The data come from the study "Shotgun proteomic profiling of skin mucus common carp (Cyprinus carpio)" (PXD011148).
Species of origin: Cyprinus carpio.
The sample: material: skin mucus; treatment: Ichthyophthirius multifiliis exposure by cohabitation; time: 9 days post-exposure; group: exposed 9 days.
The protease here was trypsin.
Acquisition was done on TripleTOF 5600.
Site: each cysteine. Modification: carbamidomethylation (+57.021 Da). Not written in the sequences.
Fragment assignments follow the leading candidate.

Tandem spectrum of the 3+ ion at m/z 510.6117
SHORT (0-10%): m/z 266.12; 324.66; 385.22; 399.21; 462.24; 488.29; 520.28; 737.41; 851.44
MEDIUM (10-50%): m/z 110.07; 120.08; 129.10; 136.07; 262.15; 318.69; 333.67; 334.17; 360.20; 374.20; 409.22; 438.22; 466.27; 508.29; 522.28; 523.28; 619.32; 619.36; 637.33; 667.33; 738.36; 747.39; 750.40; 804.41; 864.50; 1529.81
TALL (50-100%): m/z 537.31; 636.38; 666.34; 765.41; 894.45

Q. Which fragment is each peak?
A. 466.27 is y3 | 537.31 is y4 | 636.38 is y5 | 318.69 is y5(2+) | 864.50 is y7 | 438.22 is b4 | 666.34 is b6 | 333.67 is b6(2+) | 765.41 is b7 | 894.45 is b8 | 129.10 is y1-H2O | 520.28 is y4-NH3 | 619.36 is y5-NH3 | 324.66 is b6-H2O(2+) | 747.39 is b7-H2O | 374.20 is b7-H2O(2+) | 737.41 is a7 | 1529.81 is prec | 385.22 is int RID | 522.28 is int HRID | 136.07 is immonium Y

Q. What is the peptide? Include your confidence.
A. GSHRIDVEVAYRK
Posterior probability: 99%
Next best: n/a

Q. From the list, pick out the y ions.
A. y3, y4, y5 and y7.

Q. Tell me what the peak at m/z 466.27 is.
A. It is y3 at m/z 466.27: the last 3 residues (YRK), charge 1+.

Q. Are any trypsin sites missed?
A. The sequence shows 2: after R4 and R12.

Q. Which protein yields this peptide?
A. Desmoplakin a (dspa, A0A8C1SCN8), residues 2011 to 2023 (other genes whose proteins hold it: 26).